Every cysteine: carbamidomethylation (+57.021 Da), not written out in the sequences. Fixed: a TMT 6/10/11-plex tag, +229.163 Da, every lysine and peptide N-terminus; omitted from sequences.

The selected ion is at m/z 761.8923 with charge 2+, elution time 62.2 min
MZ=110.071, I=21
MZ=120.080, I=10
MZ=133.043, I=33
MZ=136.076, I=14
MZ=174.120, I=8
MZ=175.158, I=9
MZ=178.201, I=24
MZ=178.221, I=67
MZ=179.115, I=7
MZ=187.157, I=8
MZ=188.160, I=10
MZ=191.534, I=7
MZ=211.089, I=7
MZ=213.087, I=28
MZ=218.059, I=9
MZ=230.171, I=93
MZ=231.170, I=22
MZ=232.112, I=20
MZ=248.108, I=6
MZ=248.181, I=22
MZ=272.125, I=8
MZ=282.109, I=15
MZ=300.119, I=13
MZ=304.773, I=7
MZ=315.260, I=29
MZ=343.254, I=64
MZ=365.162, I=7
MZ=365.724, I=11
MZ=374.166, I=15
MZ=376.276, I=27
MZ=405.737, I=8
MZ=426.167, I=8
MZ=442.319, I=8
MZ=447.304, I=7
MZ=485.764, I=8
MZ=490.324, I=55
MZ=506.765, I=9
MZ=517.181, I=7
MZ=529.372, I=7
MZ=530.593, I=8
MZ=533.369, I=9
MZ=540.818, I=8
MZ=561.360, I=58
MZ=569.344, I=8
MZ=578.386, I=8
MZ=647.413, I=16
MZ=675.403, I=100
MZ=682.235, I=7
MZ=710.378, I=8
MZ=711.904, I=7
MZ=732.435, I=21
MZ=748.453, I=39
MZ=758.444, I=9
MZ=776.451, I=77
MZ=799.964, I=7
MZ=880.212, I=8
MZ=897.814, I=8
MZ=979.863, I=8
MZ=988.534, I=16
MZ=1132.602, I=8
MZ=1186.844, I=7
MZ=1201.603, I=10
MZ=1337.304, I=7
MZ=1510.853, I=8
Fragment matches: 231.170 = y2, 343.254 = b1, 490.324 = b2, 561.360 = b3, 675.403 = b4, 776.451 = b5, 988.534 = b7, 758.444 = b5-18, 315.260 = a1, 533.369 = a3, 748.453 = a5, 282.109 = internal PDS-18, 300.119 = internal PDS, 120.080 = immonium F, 133.043 = immonium C(cam), 230.171 = whole tag
Likeliest peptide: IFANTPDSGCVL
P(correct): 0.99
Modified residues: only the fixed ones | Chemical formula: C64[13C]4H108N15[15N]O21S | Calculated monoisotopic mass: 1521.7700 Da | Error: +0.0 ppm | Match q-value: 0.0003 | Protein: ATP-dependent 6-phosphofructokinase, muscle type (Pfkm, P47857) | Order not shown by the fragments: P6-D7, S8-C10, V11-L12

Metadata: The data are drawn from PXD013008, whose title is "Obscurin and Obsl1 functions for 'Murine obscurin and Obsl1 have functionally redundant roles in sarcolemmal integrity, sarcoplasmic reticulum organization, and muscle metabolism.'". Sample from Mus musculus. Experimental condition: run type: fraction series; material: soleus muscle. The sample was digested using trypsin. MS2 spectra: HCD, acquired on LTQ Orbitrap Elite.